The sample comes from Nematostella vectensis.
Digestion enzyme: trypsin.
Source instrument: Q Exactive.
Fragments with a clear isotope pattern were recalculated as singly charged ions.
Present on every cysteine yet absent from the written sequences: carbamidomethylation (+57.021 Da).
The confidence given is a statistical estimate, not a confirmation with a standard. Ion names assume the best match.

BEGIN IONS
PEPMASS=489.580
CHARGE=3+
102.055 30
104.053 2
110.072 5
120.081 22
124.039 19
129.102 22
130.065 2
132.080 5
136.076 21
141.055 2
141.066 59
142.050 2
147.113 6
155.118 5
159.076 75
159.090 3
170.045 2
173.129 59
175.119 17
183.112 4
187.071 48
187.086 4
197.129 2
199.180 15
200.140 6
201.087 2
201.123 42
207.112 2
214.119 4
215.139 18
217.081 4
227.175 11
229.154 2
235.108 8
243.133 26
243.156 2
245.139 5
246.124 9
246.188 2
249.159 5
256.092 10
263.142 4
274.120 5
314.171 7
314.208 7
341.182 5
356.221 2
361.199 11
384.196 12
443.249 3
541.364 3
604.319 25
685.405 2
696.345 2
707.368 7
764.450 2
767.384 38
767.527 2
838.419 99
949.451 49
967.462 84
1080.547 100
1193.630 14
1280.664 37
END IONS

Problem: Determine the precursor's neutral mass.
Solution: By the relation M = (m/z − 1.00728) × 3, M is 1465.718 Da.

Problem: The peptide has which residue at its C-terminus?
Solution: The residue is arginine (R).

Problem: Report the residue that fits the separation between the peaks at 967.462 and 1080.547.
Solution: Observed 113.085, residue mass 113.084, matched to leucine or isoleucine (L/I).

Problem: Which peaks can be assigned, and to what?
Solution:
- immonium E, 102.06
- immonium Y, 136.08
- a2+, 159.08
- immonium W, 159.09
- int. SL-CO, 173.13
- y1+, 175.12
- int. SL-H2O, 183.11
- b2+, 187.07
- int. LL-CO, 199.18
- int. EA, 201.09
- int. SL, 201.12
- int. AY-CO, 207.11
- int. LE-CO, 215.14
- int. ES, 217.08
- int. LL, 227.18
- int. AY, 235.11
- int. LE, 243.13
- b3-H2O+, 256.09
- int. LEA, 314.17
- int. SLL, 314.21
- y2+, 361.20
- y5++, 384.20
- int. ESLL, 443.25
- y4+, 604.32
- y11-H2O++, 696.35
- y5+, 767.38
- y6+, 838.42
- y7-H2O+, 949.45
- y7+, 967.46
- y8+, 1080.55
- y9+, 1193.63
- y10+, 1280.66

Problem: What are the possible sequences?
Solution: {"GESLLEAYDKWR": "99%"}